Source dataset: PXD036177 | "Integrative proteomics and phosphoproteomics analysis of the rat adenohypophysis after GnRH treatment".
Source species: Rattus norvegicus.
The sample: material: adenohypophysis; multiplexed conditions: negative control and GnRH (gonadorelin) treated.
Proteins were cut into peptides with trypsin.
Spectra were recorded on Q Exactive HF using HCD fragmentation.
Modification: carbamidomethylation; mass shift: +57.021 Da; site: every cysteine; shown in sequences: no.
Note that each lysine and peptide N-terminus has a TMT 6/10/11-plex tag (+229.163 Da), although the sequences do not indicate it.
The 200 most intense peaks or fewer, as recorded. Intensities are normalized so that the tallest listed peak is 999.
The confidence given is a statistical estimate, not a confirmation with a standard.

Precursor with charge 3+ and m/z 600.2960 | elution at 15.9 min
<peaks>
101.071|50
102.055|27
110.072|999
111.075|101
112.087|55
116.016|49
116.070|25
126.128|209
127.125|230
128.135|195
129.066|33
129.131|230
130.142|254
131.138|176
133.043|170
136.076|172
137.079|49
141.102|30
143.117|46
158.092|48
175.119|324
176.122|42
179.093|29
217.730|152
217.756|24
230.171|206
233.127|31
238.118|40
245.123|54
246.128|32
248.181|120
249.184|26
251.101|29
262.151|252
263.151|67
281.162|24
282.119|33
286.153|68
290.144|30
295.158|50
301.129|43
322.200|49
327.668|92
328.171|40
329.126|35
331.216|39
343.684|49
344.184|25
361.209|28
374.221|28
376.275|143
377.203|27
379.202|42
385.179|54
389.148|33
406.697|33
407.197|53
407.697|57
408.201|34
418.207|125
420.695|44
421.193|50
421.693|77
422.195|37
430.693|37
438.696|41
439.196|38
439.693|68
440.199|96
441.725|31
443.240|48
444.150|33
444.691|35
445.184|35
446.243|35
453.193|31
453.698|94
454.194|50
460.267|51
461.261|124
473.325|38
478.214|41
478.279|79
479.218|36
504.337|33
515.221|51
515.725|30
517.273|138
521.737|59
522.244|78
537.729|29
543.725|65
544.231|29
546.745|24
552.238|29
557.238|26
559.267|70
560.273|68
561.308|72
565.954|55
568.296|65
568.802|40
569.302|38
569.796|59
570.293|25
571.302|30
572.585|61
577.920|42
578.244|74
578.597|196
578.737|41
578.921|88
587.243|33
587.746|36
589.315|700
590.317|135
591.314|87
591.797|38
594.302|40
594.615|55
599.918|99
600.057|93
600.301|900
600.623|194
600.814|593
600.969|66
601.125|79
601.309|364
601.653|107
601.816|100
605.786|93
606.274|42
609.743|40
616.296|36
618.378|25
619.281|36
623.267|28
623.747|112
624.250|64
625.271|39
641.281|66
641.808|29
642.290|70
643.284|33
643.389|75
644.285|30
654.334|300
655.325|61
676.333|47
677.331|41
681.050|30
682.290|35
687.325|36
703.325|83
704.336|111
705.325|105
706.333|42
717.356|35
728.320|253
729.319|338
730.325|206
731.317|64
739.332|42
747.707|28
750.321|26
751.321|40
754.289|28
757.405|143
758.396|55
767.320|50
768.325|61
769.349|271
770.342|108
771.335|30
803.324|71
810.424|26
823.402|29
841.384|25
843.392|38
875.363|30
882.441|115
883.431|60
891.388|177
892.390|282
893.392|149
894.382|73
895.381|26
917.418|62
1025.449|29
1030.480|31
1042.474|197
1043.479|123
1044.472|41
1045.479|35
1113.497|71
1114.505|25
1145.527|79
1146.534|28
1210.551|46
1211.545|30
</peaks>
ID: SGSQPACLDHVQDR, secure
Chemical formula: C70[13C]4H120N23[15N]O26S; Precursor error: +1.7 ppm; Explained intensity: 39%; Bond coverage: 12 of 13; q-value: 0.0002; Protein: Breast cancer anti-estrogen resistance protein 3 homolog (Bcar3, D3ZAZ5); Protein's organism: Rattus norvegicus; Precursor neutral mass: 1797.866 Da; Order not fixed by the main ion series: S1-G2
Fragment assignments:
101.07 → imm Q
110.07 → imm H
111.08 → imm H isotope
112.09 → imm R-17
126.13 → tag reporter
127.13 → tag reporter
128.14 → tag reporter
129.13 → tag reporter
130.14 → tag reporter
131.14 → tag reporter
133.04 → imm C(cam)
158.09 → y1-17
175.12 → y1
176.12 → y1 isotope
230.17 → cleaved tag
290.14 → y2
327.67 → y5^2+
328.17 → y5^2+ isotope
329.13 → int. PAC
374.22 → b2
385.18 → y6^2+
389.15 → int. CLD
418.21 → y3
441.73 → y7^2+
443.24 → b3-18
461.26 → b3
517.27 → y4
521.74 → y8^2+
557.24 → int. PACLD
571.30 → b4-18
589.32 → b4
590.32 → b4 isotope
594.30 → precursor-18^3+
594.62 → precursor-17^3+
605.79 → y10^2+
641.81 → b10^2+
654.33 → y5
704.34 → y12-18^2+
757.41 → b6
769.35 → y6
882.44 → y7
917.42 → b7
1025.45 → y8-17
1042.47 → y8
1043.48 → y8 isotope
1113.50 → y9
1114.51 → y9 isotope
1145.53 → b9
1146.53 → b9 isotope
1210.55 → y10
1211.55 → y10 isotope